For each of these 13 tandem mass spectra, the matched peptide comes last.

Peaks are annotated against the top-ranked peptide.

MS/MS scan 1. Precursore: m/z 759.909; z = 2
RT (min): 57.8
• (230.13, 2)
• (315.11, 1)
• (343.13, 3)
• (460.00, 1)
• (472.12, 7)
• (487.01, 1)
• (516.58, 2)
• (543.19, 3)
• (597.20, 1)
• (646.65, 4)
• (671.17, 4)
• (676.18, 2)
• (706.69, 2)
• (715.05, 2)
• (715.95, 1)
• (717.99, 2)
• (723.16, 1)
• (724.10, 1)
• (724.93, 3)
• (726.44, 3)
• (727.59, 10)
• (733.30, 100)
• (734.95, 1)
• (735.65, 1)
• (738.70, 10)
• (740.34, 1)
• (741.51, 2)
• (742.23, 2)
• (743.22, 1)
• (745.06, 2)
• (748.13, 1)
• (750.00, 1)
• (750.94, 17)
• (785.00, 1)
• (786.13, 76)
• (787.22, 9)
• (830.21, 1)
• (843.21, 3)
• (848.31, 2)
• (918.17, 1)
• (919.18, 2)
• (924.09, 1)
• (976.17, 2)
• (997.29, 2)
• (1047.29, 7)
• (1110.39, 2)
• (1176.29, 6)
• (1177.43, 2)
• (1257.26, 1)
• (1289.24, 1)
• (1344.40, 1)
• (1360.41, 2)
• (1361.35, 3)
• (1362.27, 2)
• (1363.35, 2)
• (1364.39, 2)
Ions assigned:
343.13: b(1)
472.12: b(2)
543.19: b(3)
671.17: b(4)
715.05: y(7)-H2O
715.95: y(7)-H2O isotope
733.30: y(7)
750.94: precursor-H2O++
786.13: b(5)
787.22: b(5) isotope
843.21: b(6)
848.31: y(8)
976.17: y(9)
1047.29: y(10)
1110.39: b(9)
1176.29: y(11)
1177.43: y(11) isotope
Proposed sequence: [+229.1629]-IEAQDGPGLFSR, probability 99%
Molecular formula: C64[13C]4H108N17[15N]O21 | Calculated monoisotopic mass: 1517.8041 Da | Observed mass: 1517.803 Da

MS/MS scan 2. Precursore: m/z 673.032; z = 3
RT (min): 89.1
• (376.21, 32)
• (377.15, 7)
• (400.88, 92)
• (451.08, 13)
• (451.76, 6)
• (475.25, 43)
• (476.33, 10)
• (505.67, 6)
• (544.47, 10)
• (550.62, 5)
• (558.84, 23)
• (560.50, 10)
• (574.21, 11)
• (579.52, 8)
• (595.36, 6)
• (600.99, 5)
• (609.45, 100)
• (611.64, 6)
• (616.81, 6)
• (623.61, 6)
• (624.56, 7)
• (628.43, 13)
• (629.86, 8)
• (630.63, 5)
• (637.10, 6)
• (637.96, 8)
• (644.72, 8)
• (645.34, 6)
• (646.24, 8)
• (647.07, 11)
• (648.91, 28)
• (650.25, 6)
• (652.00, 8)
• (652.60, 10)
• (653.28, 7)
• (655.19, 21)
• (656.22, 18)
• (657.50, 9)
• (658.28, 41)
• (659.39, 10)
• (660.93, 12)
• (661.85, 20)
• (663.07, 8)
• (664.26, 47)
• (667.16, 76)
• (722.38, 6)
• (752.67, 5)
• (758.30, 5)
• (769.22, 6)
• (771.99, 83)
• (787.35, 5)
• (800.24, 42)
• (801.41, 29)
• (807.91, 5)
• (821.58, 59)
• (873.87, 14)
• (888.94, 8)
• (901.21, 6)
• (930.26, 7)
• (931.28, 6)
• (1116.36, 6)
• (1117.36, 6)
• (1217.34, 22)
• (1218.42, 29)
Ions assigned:
376.21: y(1)
377.15: y(1) isotope
400.88: y(5)++
451.08: y(6)++
475.25: y(2)
476.33: y(2) isotope
544.47: y(7)++
558.84: b(6)++
574.21: y(3)
609.45: b(7)++
628.43: y(8)-H2O++
637.10: y(8)++
648.91: b(8)-H2O++
658.28: b(8)++
667.16: precursor-H2O+++
722.38: b(9)++
769.22: y(10)++
771.99: b(10)++
800.24: y(5)
821.58: b(11)++
901.21: y(6)
930.26: b(5)
1116.36: b(6)
1217.34: b(7)
Proposed sequence: [+229.1629]-SYTYWWTPEVVK[+229.1629], probability 99%
Molecular formula: C93[13C]8H143N17[15N]2O24 | Calculated monoisotopic mass: 2016.0762 Da | Observed mass: 2016.074 Da

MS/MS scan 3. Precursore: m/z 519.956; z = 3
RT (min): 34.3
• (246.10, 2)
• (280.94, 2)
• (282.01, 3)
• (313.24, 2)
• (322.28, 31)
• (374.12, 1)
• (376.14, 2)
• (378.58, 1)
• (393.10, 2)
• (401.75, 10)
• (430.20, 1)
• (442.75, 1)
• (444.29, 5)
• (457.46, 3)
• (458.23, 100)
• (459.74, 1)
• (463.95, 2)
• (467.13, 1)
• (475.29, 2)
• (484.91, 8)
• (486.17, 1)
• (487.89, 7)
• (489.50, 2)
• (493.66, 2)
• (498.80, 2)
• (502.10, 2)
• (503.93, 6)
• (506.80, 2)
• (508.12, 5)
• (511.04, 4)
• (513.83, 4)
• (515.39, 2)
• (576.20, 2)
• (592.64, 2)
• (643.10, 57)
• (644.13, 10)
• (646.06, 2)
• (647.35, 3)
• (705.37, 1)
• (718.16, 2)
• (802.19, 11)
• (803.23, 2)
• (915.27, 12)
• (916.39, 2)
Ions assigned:
322.28: y(6)++
401.75: b(6)++
458.23: b(7)++ or a(2)
513.83: precursor-H2O+++
592.64: b(10)++
643.10: y(6)
644.13: y(6) isotope
802.19: b(6)
803.23: b(6) isotope
915.27: b(7)
916.39: b(7) isotope
Proposed sequence: [+229.1629]-QQSTGAIPATQAR, probability 99%
Molecular formula: C62[13C]4H113N20[15N]O22 | Calculated monoisotopic mass: 1556.8474 Da | Observed mass: 1556.846 Da

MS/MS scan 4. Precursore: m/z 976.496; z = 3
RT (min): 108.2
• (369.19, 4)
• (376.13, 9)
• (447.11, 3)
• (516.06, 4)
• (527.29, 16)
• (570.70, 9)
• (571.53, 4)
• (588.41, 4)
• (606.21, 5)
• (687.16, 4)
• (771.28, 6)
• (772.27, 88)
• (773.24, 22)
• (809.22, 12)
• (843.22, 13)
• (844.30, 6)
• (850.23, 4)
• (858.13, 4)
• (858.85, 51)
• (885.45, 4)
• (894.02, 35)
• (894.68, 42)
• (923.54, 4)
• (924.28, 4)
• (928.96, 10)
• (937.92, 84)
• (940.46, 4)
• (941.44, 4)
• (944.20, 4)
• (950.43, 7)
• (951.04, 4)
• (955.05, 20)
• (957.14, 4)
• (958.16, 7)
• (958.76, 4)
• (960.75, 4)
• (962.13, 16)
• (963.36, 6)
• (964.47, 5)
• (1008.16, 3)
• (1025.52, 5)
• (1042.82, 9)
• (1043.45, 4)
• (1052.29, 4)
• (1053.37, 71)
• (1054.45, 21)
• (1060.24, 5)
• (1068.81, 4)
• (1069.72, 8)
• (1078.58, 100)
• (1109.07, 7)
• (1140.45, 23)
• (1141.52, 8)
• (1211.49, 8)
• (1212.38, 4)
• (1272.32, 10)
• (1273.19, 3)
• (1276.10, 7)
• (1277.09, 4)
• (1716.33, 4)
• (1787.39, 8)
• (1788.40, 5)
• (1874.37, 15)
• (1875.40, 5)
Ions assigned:
376.13: y(1)
447.11: y(2)
527.29: y(8)++
570.70: y(9)++
606.21: y(10)++
772.27: y(5)
773.24: y(5) isotope
809.22: b(12)++
843.22: y(6)
844.30: y(6) isotope
858.85: b(13)++
894.68: b(14)++
928.96: b(15)-H2O++
937.92: b(15)++
944.20: b(7)-H2O
962.13: b(7)
1042.82: b(17)++
1053.37: y(8)
1054.45: y(8) isotope
1069.72: b(18)-H2O++ or b(18)-NH3++
1078.58: b(18)++
1140.45: y(9)
1141.52: y(9) isotope
1211.49: y(10)
1212.38: y(10) isotope
1272.32: b(9)
1273.19: b(9) isotope
Proposed sequence: [+229.1629]-AGSEEC[+57.0215]VFYTDEVASPLAPDLAK[+229.1629], probability 90%
Molecular formula: C124[13C]8H205N27[15N]2O43S | Calculated monoisotopic mass: 2926.4676 Da | Observed mass: 2926.466 Da

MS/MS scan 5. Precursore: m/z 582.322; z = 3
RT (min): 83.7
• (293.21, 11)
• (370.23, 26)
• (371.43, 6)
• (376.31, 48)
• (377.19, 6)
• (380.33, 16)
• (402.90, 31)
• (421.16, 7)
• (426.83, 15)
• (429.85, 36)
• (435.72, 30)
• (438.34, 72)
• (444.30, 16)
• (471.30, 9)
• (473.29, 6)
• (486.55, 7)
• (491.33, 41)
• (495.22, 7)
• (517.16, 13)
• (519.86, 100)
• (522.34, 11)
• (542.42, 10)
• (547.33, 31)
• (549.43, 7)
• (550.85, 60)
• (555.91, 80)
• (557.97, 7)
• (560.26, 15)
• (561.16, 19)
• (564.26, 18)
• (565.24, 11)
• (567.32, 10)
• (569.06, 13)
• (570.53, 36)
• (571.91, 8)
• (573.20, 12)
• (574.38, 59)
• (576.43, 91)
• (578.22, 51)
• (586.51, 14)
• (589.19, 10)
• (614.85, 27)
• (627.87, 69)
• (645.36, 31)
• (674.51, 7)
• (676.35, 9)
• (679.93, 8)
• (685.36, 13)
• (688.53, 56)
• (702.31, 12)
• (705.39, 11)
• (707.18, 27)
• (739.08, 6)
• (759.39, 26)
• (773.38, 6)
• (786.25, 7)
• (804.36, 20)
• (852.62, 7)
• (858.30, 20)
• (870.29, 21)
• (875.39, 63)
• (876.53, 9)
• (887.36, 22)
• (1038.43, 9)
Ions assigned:
376.31: y(1)
377.19: y(1) isotope
402.90: b(5)++
435.72: y(5)++
438.34: b(6)++
471.30: y(6)++
473.29: y(2)-H2O
491.33: y(2)
519.86: b(7)++
549.43: a(3)
561.16: y(3)-NH3
576.43: precursor-H2O+++
578.22: y(3)
627.87: b(9)++
676.35: b(10)-H2O++
685.36: b(10)++
705.39: b(4)
707.18: y(4)
804.36: b(5)
870.29: y(5)
875.39: b(6)
876.53: b(6) isotope
1038.43: b(7)
Proposed sequence: [+229.1629]-ALYQVAYESDK[+229.1629], probability 99%
Molecular formula: C74[13C]8H127N15[15N]2O24 | Calculated monoisotopic mass: 1743.9449 Da | Observed mass: 1743.944 Da

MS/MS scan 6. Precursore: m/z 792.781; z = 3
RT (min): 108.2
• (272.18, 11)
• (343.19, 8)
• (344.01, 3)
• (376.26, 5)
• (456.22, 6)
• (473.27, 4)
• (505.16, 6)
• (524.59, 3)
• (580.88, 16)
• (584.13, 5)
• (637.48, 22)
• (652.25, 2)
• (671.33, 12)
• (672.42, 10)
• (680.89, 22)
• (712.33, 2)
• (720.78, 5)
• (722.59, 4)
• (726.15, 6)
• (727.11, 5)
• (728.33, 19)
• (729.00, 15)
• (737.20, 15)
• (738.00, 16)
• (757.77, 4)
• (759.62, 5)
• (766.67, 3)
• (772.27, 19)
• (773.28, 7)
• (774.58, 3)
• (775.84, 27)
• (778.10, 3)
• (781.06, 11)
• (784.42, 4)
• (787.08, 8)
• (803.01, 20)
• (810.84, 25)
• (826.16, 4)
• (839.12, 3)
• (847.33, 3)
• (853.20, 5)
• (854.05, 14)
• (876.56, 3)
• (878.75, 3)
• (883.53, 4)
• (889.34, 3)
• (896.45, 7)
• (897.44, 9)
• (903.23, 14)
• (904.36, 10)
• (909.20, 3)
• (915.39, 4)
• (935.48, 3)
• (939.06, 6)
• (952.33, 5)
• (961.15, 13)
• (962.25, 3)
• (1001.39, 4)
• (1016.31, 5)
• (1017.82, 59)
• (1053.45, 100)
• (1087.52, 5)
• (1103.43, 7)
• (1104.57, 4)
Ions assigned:
272.18: y(2)
343.19: y(3)
456.22: y(4)
580.88: b(9)++
637.48: b(10)++
671.33: y(6)
680.89: b(11)++
728.33: b(12)-H2O++
737.20: b(12)++
772.27: y(7)
773.28: y(7) isotope
787.08: precursor-H2O+++
803.01: b(13)++
847.33: b(6)
897.44: b(15)++
903.23: y(8)
961.15: b(16)++
1017.82: b(17)++
1053.45: b(18)++
1103.43: y(10)
1104.57: y(10) isotope
Proposed sequence: [+229.1629]-RFGDAASLLLSLMTSQIAPR, probability 99%
Molecular formula: C102[13C]4H179N28[15N]O30S | Calculated monoisotopic mass: 2375.3198 Da | Observed mass: 2375.321 Da

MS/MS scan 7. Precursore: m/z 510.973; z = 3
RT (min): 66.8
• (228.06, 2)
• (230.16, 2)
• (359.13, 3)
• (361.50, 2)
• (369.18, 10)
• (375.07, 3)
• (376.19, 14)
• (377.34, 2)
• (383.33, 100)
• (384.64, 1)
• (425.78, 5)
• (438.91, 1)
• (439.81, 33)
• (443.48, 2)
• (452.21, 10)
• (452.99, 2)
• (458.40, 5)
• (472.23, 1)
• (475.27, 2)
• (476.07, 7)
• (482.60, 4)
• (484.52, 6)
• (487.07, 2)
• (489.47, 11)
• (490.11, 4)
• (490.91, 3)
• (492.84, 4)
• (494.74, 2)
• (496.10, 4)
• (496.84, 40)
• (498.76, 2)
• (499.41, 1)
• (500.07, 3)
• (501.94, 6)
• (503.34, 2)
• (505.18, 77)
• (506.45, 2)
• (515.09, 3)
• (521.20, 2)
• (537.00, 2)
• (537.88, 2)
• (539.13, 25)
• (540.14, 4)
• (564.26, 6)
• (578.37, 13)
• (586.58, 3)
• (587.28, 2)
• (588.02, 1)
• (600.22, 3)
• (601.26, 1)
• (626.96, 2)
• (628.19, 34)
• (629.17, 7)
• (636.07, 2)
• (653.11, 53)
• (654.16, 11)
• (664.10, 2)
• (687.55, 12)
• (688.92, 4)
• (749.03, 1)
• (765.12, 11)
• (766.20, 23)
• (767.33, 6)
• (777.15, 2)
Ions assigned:
376.19: y(1)
377.34: y(1) isotope
383.33: b(5)++
439.81: b(6)++
452.21: y(5)++
487.07: a(3)
496.84: b(7)++
505.18: precursor-H2O+++
515.09: b(3)
539.13: y(2)
540.14: y(2) isotope
578.37: b(8)++
628.19: b(4)
629.17: b(4) isotope
653.11: y(3)
654.16: y(3) isotope
765.12: b(5)
766.20: y(4)
767.33: y(4) isotope
Proposed sequence: [+229.1629]-EVGIHLNYK[+229.1629], probability 99%
Molecular formula: C65[13C]8H117N15[15N]2O18 | Calculated monoisotopic mass: 1529.8972 Da | Observed mass: 1529.897 Da

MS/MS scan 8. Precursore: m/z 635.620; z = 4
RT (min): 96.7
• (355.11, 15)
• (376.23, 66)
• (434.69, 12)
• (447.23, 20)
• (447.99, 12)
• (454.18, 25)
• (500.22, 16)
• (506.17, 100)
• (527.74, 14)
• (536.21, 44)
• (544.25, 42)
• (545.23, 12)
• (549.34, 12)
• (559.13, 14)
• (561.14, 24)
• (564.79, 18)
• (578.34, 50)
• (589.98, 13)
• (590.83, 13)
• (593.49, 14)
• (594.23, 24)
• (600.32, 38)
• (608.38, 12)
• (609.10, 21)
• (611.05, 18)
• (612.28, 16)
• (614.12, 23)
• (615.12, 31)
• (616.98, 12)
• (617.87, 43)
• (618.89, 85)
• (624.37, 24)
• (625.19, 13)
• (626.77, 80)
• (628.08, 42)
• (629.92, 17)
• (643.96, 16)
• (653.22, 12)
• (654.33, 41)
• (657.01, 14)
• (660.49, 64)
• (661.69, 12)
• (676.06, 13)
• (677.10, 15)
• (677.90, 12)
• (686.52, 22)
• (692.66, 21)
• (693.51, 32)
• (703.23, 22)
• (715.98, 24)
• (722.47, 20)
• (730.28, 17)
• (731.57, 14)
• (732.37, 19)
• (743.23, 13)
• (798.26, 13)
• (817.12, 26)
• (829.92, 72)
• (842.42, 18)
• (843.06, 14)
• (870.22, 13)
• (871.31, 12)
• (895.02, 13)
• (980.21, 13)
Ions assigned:
376.23: y(1)
447.23: y(2)
618.89: b(10)-H2O++
628.08: b(10)++
Proposed sequence: [+229.1629]-AANAIQQQTVVVPASSLANAK[+229.1629], probability 90%
Molecular formula: C105[13C]8H193N29[15N]2O34 | Calculated monoisotopic mass: 2538.4535 Da | Observed mass: 2538.451 Da

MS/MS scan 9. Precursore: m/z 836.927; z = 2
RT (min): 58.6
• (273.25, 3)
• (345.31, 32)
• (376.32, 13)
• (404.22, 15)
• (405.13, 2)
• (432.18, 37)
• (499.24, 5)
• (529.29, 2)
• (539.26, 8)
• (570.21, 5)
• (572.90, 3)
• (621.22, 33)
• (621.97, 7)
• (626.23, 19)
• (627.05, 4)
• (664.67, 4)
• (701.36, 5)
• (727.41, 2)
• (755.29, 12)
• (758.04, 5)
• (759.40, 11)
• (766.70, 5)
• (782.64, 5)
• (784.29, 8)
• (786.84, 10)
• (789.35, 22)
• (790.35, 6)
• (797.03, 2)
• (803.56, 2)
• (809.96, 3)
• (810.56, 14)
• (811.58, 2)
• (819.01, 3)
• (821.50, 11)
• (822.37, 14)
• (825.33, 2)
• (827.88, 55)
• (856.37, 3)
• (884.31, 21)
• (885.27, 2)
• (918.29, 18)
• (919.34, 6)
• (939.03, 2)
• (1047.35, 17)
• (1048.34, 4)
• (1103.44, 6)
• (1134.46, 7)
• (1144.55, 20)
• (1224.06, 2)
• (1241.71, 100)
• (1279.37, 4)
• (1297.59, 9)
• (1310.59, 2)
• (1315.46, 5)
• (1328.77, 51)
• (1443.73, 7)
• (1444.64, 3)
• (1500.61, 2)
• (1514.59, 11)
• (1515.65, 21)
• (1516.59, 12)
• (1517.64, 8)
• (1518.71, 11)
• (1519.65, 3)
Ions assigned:
345.31: b(1)
376.32: y(1)
404.22: a(2)
432.18: b(2)
529.29: b(3)
539.26: y(2)
572.90: y(7)++
621.22: y(8)++
626.23: b(4) or y(3)
664.67: y(9)++
727.41: a(5)
755.29: b(5)
789.35: y(4)
790.35: y(4) isotope
827.88: precursor-H2O++
856.37: a(6)
884.31: b(6)
885.27: b(6) isotope
918.29: y(5)
919.34: y(5) isotope
1047.35: y(6) or b(7)
1134.46: b(8)
1144.55: y(7)
1241.71: y(8)
1279.37: b(9)-H2O
1297.59: b(9)
1310.59: y(9)-H2O
1328.77: y(9)
Proposed sequence: [+229.1629]-DSPPEEYSYK[+229.1629], probability 99%
Molecular formula: C70[13C]8H115N13[15N]2O25 | Calculated monoisotopic mass: 1671.8398 Da | Observed mass: 1671.839 Da

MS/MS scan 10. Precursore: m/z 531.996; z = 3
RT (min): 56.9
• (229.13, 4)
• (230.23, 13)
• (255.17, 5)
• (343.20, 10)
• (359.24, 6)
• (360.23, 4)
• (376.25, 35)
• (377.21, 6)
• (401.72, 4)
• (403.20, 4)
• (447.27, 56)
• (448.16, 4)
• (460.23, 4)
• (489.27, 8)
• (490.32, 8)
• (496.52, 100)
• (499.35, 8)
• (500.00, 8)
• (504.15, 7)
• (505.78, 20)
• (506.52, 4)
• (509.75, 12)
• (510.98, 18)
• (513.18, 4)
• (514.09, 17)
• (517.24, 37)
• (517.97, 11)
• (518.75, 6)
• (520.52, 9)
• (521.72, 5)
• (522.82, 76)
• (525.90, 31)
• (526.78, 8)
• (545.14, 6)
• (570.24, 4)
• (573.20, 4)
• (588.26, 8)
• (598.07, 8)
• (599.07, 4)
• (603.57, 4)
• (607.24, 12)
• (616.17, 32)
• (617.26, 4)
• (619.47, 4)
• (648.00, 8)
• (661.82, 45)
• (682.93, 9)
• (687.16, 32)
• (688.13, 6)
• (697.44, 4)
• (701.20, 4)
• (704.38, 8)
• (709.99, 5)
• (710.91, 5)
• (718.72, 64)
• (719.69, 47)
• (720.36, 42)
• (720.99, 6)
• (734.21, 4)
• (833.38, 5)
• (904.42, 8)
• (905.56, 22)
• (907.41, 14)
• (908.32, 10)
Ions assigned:
255.17: y(2)-NH3
401.72: b(6)++
447.27: y(5)++
489.27: b(3)
525.90: precursor-H2O+++
588.26: b(4)
661.82: b(8)++
Proposed sequence: [+229.1629]-GTTVLTYK[+229.1629]PR, probability 90%
Molecular formula: C67[13C]8H126N16[15N]2O19 | Calculated monoisotopic mass: 1592.9656 Da | Observed mass: 1592.966 Da

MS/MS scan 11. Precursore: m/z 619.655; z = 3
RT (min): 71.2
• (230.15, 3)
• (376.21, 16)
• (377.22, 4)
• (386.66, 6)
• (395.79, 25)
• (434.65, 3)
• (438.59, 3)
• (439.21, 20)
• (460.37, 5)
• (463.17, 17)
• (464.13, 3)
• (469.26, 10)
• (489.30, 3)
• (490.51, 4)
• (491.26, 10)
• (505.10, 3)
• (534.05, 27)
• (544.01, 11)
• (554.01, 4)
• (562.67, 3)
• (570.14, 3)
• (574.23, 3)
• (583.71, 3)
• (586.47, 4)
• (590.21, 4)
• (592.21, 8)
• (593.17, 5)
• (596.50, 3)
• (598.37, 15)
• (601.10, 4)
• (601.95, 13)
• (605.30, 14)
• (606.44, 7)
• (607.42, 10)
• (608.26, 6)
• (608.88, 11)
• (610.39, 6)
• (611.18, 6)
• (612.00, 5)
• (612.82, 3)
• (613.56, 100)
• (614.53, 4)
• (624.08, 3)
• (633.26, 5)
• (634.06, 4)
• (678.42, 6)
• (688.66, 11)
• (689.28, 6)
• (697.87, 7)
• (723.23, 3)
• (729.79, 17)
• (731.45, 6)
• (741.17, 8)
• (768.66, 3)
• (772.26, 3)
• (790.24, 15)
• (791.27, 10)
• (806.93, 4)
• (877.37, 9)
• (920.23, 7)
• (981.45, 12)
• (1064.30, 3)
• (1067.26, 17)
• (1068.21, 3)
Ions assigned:
376.21: y(1)
377.22: y(1) isotope
395.79: y(5)++
463.17: y(2)
464.13: y(2) isotope
469.26: y(6)++
534.05: b(6)++ or y(7)++
590.21: y(8)++
592.21: y(3)
613.56: precursor-H2O+++
633.26: b(8)++
688.66: b(9)-H2O++
697.87: b(9)++
741.17: b(10)++
772.26: y(5)-H2O
790.24: y(5)
1067.26: b(6)
1068.21: b(6) isotope
Proposed sequence: [+229.1629]-DWFIEM[+15.9949]PTESK[+229.1629], probability 99%
Molecular formula: C79[13C]8H131N15[15N]2O25S | Calculated monoisotopic mass: 1855.9432 Da | Observed mass: 1855.943 Da

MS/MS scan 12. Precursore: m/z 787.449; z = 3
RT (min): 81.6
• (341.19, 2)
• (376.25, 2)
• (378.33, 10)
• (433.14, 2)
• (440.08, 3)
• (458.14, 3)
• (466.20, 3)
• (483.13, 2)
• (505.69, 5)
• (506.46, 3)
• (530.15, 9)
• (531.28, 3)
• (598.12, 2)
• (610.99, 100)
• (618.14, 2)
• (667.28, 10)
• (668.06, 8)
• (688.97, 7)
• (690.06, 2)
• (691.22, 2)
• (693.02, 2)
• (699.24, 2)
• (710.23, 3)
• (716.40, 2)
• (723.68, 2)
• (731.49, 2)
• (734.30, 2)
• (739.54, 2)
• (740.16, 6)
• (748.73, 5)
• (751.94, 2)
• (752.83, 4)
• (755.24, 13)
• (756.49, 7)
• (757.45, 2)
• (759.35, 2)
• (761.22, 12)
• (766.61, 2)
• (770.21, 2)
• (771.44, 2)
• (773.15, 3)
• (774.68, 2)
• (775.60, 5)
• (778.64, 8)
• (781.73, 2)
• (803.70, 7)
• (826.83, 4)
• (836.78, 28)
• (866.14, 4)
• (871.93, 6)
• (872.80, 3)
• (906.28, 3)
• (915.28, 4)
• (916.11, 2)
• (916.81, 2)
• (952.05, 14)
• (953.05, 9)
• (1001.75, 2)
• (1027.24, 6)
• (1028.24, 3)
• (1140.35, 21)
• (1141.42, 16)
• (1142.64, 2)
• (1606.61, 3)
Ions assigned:
378.33: y(5)++
433.14: y(2)
440.08: b(5)-H2O
458.14: b(5)
530.15: y(3)
531.28: y(3) isotope
610.99: y(9)++
618.14: b(6)
667.28: y(10)++
688.97: b(7)
690.06: b(7) isotope
755.24: y(5)
836.78: y(13)++
871.93: y(14)++
952.05: y(15)++
1027.24: b(10)
1028.24: b(10) isotope
1140.35: b(11)
1141.42: b(11) isotope
Proposed sequence: [+42.0106]-TAGSVC[+57.0215]APQIIPLRVPQPGK[+229.1629], probability 99%
Molecular formula: C102[13C]4H179N28[15N]O29S | Calculated monoisotopic mass: 2359.3249 Da | Observed mass: 2359.325 Da

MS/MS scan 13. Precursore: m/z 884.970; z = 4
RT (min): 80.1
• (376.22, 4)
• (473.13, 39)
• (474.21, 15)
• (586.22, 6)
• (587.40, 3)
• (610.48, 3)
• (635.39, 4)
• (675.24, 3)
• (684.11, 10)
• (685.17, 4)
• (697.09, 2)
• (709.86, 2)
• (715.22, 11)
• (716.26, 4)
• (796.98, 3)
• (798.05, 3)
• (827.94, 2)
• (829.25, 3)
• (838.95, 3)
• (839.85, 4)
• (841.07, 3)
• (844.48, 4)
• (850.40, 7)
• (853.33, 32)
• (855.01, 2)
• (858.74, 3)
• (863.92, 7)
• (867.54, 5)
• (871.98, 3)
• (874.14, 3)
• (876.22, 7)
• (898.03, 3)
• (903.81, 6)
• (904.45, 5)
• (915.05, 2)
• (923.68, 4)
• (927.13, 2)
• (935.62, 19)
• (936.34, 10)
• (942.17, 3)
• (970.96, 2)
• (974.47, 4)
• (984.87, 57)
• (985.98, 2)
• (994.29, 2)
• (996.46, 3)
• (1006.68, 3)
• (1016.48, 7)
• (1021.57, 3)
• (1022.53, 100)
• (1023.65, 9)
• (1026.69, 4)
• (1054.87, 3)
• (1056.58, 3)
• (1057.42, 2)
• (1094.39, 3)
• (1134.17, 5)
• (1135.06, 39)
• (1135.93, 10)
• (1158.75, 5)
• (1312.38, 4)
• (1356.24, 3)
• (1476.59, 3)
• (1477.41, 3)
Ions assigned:
376.22: y(1)
473.13: y(2)
474.21: y(2) isotope
586.22: y(3)
587.40: y(3) isotope
715.22: y(4)
716.26: y(4) isotope
853.33: b(14)++
1022.53: b(7)
1023.65: b(7) isotope
1135.06: b(19)++
Proposed sequence: [+229.1629]-LPEQPVEAPSEIADSSMTRPQESLELPK[+229.1629], probability 90%
Molecular formula: C148[13C]8H256N36[15N]2O52S | Calculated monoisotopic mass: 3535.8486 Da | Observed mass: 3535.851 Da

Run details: The sample originates from Mus musculus. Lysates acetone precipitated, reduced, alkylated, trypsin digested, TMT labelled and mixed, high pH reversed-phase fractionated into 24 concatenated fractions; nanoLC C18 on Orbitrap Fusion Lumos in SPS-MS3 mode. Protease used: trypsin. Peptides were fragmented with CID. Fragment masses are of low resolution, good to about 0.5 m/z.